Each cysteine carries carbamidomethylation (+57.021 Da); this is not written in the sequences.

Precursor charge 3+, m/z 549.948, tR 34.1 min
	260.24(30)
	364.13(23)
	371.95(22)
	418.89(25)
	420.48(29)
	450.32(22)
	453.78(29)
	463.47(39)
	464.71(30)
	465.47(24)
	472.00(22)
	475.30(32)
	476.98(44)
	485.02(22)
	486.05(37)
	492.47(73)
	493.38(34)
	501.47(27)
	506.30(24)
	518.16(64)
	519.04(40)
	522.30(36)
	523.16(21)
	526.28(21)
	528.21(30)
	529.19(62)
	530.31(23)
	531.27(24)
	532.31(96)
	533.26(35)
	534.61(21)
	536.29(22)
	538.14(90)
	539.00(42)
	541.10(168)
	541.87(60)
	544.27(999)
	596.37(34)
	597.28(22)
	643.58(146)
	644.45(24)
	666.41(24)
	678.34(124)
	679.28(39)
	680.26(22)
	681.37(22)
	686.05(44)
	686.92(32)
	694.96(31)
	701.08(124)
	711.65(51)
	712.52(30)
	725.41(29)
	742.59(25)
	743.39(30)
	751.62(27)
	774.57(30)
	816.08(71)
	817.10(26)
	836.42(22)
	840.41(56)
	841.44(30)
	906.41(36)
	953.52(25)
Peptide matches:
1) QSKVGIEDICEEIK [0.90]
Modified residues: only the fixed ones; Formula: C69H118N18O26S; Backbone bonds with an ion: 3 of 13; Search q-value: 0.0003; Measured neutral mass: 1646.822 Da; Order not shown by the fragments: Q1-E7, D8-I9, C10-E12, I13-K14
Fragment assignments:
260.24	y2
544.27	parent-H2O+++
678.34	y5
679.28	y5 13C
906.41	y7

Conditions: The sample: run type: standard; material: synthetic tryptic peptide pool. Run on Orbitrap Fusion ETD, fragmented with CID. Fragment masses are of low resolution, good to about 0.5 m/z. The peptides are synthetic standards.